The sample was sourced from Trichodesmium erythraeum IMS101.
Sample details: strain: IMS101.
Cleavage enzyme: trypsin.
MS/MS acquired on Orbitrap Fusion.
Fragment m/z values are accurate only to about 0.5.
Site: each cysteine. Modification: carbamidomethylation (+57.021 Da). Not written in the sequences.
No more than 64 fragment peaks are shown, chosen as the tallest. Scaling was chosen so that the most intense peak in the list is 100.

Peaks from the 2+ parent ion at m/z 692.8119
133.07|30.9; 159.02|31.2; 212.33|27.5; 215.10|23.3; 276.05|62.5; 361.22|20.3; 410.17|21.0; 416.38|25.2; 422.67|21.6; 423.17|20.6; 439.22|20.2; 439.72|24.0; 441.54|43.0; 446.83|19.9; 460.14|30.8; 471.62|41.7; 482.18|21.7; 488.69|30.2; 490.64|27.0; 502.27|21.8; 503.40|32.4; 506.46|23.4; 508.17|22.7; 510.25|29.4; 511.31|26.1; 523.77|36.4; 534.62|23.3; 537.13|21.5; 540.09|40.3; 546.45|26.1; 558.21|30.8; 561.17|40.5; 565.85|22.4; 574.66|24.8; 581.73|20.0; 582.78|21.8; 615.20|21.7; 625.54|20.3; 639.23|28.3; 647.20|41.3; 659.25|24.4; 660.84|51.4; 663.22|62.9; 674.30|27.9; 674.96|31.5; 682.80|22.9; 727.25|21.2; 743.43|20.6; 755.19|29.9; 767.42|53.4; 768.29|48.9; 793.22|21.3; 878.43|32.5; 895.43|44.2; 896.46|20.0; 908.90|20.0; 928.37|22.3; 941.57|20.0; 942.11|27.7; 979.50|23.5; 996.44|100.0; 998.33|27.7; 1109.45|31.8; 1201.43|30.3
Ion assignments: y3 +YTR = 439.22; y4 +A = 510.25; y6 +EQ = 767.42; y7 +Q = 895.43; y8 +T = 996.44; b2 +DC = 276.05; b8-H2O = 928.37; a3 = 361.22; y9 or b9 = 1109.45; y7 isotope = 896.46
Potential peptides:
  DCLTQEQAYTR [firm]
Modified residues: only the fixed ones
Calculated monoisotopic mass: 1383.6089 Da
Precursor error: +0.3 ppm
Matched intensity: 21%
Bonds covered: 6 of 10
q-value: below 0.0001
Protein: Dephospho-CoA kinase (coaE, Q119J3)
Organism: Trichodesmium erythraeum
Order taken from the database: D1-C2, E6-Q7, Y9-R11